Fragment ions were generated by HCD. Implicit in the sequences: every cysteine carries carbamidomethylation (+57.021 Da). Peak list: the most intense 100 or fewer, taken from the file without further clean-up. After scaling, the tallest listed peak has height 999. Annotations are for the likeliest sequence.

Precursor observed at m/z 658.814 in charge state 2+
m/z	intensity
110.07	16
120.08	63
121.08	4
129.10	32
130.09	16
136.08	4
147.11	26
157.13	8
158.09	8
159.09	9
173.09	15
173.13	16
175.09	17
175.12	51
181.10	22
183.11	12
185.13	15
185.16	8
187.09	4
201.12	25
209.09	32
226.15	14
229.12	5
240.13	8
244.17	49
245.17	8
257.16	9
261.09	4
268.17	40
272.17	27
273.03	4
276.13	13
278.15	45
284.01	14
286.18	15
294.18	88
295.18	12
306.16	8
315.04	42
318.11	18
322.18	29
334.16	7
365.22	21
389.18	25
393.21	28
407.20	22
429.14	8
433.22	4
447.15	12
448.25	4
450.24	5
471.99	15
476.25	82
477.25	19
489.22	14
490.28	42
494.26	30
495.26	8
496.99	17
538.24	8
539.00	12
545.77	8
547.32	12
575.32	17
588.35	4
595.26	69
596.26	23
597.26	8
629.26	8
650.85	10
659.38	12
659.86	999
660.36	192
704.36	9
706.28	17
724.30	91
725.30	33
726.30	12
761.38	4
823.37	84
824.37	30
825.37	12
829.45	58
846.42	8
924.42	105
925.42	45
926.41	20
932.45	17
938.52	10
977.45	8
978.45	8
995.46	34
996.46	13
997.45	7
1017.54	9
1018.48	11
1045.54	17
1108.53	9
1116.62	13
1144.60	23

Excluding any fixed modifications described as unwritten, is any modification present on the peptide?
Yes, this peptide carries cyclisation to pyroglutamate on the N-terminus.

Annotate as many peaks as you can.
147.11	y1
278.15	y2
407.20	y3
538.24	y4
595.26	y5
724.30	y6
823.37	y7
924.42	y8
995.46	y9
209.09	b2
322.18	b3
393.21	b4
494.26	b5
129.10	y1-H2O
130.09	y1-NH3
389.18	y3-H2O
706.28	y6-H2O
977.45	y9-H2O
489.22	y9-H2O++
545.77	y10-H2O++
476.25	b5-H2O
575.32	b6-H2O
704.36	b7-H2O
761.38	b8-H2O
181.10	a2
294.18	a3
365.22	a4
157.13	internal LA-CO
173.09	internal AT
173.13	internal TV-CO
183.11	internal TV-H2O
185.13	internal LA
201.12	internal TV
229.12	internal VE
261.09	internal ME
268.17	internal LAT-H2O
286.18	internal LAT
318.11	internal EGM
447.15	internal EGME
295.18	a3 13C
477.25	b5-H2O 13C
495.26	b5 13C
596.26	y5 13C
597.26	y5 13C2
725.30	y6 13C
726.30	y6 13C2
824.37	y7 13C
925.42	y8 13C
926.41	y8 13C2
978.45	y9-H2O 13C
996.46	y9 13C

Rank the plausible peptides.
{"(-17.03)-QPLATVEGMEMK": "99%"}

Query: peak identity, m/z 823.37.
Peak at m/z 823.37, assigned y7: the last 7 residues (VEGMEMK), charge 1+.

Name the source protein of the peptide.
Inositol polyphosphate 5-phosphatase OCRL (OCRL, Q01968), residues 10 to 21.